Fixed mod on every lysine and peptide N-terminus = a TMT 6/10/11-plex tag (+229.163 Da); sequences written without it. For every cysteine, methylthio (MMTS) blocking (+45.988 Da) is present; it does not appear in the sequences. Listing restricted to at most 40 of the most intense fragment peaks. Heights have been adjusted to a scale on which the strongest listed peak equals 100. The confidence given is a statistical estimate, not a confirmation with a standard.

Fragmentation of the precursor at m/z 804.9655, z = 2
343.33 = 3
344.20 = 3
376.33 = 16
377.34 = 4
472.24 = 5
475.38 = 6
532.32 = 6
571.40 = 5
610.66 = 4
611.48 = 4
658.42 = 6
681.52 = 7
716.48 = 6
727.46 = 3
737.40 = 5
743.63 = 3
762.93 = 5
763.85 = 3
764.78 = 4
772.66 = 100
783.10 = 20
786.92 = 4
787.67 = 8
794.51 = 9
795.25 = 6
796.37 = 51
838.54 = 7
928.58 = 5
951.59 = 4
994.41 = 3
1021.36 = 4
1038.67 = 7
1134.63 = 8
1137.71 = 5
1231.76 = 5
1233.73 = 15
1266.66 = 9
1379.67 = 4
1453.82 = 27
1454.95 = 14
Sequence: LGNTTVICGVK (confident, 99%)
Modifications: only the fixed ones | Monoisotopic mass: 1607.9145 Da | Mass error: +1.2 ppm | Explained intensity: 35% | Backbone bonds with an ion: 7 of 10 | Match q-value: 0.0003 | Organism: Homo sapiens | Precursor neutral mass: 1607.916 Da
Assigned peaks: 376.33 [y1], 475.38 [y2], 532.32 [y3], 681.52 [y4], 794.51 [y5], 1266.66 [y10], 343.33 [b1], 716.48 [b5], 928.58 [b7], 1134.63 [b9], 1233.73 [b10], 796.37 [precursor-H2O^2], 377.34 [y1 M+1]

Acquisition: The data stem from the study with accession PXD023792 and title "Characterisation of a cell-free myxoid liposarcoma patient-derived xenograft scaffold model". This one is from Homo sapiens. Experimental condition: material: decellularised tumour scaffold; clinical group: myxoid liposarcoma. Proteins were proteolysed with trypsin. Precursors were fragmented using CID; instrument: Orbitrap Fusion. MS2 resolution: low (0.5 m/z tolerance).